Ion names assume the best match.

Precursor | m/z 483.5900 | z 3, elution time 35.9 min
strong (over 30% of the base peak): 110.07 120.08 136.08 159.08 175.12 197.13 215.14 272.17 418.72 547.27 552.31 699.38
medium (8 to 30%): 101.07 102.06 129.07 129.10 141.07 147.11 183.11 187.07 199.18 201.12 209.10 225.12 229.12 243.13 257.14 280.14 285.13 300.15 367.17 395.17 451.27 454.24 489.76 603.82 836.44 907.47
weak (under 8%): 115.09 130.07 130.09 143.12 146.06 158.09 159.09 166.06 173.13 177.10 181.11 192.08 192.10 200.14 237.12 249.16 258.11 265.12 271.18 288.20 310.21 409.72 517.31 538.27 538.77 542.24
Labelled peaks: 175.12: y1 +R | 288.20: y2 +I | 451.27: y3 +Y | 552.31: y4 +T | 699.38: y5 +F | 836.44: y6 +H | 418.72: y6^2+ | 907.47: y7 +A | 454.24: y7^2+ | 489.76: y8^2+ +A | 547.27: y9^2+ +D | 603.82: y10^2+ +I | 243.13: b2 +EL | 158.09: y1-NH3 | 271.18: y2-NH3 | 409.72: y6-H2O^2+ | 538.27: y9-H2O^2+ | 538.77: y9-NH3^2+ | 225.12: b2-H2O | 102.06: a1 | 215.14: a2 | 159.08: DA-CO internal | 181.11: AH-CO internal | 187.07: DA internal | 201.12: ID-CO internal | 209.10: AH internal | 229.12: ID internal | 237.12: TY-CO internal | 257.14: HF-CO internal | 258.11: DAA internal | 265.12: TY internal | 280.14: AAH internal | 285.13: HF internal | 300.15: IDA internal | 395.17: DAAH internal | 110.07: imm(H) | 120.08: imm(F) | 136.08: imm(Y)
Putative peptide: ELIDAAHFTYIR 0.99
PTMs: none; Protein match: UTP--glucose-1-phosphate uridylyltransferase (galU, B6EM52); Location: 90-101; Species: Aliivibrio salmonicida; Order not fixed by the main ion series: E1-L2

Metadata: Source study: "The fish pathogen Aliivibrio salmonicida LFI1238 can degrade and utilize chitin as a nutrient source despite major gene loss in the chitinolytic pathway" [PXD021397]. The sample originates from Aliivibrio salmonicida LFI1238. The sample: strain: LFI1238; medium: minimal medium with 1% beta-chitin as sole carbon source; time: mid-exponential phase. Digest: trypsin. Fragmentation was carried out by HCD, with Q Exactive as the instrument.